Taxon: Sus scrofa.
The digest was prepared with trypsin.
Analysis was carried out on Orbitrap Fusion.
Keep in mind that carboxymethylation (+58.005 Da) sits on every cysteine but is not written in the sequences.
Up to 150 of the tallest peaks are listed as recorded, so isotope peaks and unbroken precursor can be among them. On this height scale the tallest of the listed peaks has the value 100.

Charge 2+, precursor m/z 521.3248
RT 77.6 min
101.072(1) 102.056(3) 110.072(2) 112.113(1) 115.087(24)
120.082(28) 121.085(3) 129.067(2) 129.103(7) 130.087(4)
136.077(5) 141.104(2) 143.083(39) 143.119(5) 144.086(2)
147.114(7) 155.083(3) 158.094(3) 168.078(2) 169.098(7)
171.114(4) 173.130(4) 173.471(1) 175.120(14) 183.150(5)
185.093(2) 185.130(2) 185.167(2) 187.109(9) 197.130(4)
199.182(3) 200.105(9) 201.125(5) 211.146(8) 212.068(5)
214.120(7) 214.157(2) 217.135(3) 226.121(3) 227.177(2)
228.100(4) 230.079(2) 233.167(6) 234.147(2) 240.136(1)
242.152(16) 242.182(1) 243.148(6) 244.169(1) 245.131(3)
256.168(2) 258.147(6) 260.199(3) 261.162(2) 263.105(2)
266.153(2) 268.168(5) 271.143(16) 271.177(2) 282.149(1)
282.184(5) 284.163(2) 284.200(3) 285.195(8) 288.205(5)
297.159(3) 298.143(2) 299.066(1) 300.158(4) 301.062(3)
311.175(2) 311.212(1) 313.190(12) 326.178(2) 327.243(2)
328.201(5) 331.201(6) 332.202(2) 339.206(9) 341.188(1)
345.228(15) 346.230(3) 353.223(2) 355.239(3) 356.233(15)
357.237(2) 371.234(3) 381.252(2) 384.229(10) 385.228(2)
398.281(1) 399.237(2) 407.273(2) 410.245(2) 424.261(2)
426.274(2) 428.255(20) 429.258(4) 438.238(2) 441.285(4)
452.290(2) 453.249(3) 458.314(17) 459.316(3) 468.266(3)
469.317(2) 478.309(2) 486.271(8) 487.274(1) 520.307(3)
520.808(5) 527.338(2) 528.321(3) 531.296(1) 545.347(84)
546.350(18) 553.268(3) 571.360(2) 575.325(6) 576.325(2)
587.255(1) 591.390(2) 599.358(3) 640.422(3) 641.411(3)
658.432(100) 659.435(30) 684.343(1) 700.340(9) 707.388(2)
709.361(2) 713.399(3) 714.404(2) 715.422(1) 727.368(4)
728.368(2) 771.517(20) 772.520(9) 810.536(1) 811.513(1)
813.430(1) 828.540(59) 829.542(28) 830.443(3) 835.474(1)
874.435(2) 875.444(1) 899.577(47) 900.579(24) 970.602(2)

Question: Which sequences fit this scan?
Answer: AAAGLLSIGLR [firm, 99%]

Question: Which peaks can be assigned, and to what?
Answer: 175.120: y1 | 288.205: y2 | 345.228: y3 | 458.314: y4 | 545.347: y5 | 658.432: y6 | 771.517: y7 | 828.540: y8 | 899.577: y9 | 143.083: b2 | 214.120: b3 | 271.143: b4 | 384.229: b5 | 158.094: y1-NH3 | 271.177: y2-NH3 | 328.201: y3-NH3 | 441.285: y4-NH3 | 527.338: y5-H2O | 528.321: y5-NH3 | 640.422: y6-H2O | 641.411: y6-NH3 | 810.536: y8-H2O | 811.513: y8-NH3 | 115.087: a2 | 243.148: a4 | 356.233: a5 | 101.072: AG-CO internal | 129.067: AG internal | 143.119: GL-CO internal | 171.114: GL internal | 173.130: LS-CO internal | 199.182: LL-CO internal | 200.105: AAG internal | 201.125: LS internal | 227.177: LL internal | 240.136: SIG-H2O internal | 242.152: AGL internal | 258.147: SIG internal | 284.200: GLL internal | 313.190: AAGL internal | 355.239: AGLL internal | 371.234: GLLS internal | 144.086: b2 isotope | 346.230: y3 isotope | 357.237: a5 isotope | 385.228: b5 isotope | 459.316: y4 isotope | 546.350: y5 isotope | 659.435: y6 isotope | 772.520: y7 isotope | 829.542: y8 isotope | 900.579: y9 isotope

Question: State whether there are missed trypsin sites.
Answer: There are none.